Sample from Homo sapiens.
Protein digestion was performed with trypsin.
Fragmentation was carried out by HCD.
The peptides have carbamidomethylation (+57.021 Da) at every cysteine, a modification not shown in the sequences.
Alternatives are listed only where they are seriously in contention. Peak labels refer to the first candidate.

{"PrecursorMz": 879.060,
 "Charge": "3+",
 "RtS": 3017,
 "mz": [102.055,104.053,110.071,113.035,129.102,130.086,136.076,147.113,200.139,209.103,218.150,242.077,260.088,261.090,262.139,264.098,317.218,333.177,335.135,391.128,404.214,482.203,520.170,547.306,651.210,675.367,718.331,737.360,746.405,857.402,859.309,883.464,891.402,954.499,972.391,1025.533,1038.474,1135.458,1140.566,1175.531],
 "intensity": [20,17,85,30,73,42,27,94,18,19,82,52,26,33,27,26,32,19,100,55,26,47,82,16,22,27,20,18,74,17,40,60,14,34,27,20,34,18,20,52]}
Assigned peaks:
102.06  immonium E
104.05  immonium M
110.07  immonium H
129.10  y1-H2O
130.09  y1-NH3
136.08  immonium Y
147.11  y1
200.14  y2-H2O
209.10  int. AH
218.15  y2
242.08  b2-H2O
260.09  b2
261.09  int. EM
317.22  y3
391.13  b3
520.17  b4
547.31  y5
651.21  b5
675.37  y6
746.41  y7
859.31  b7
883.46  y8
954.50  y9
972.39  b8
1025.53  y10
1135.46  b9
1140.57  y11
Sequences that fit:
- (carb)-SEMEMAHLYSLCDAAHAQTEVAK 99%
Formula: C109H171N31O39S3
Measured neutral mass: 2634.158 Da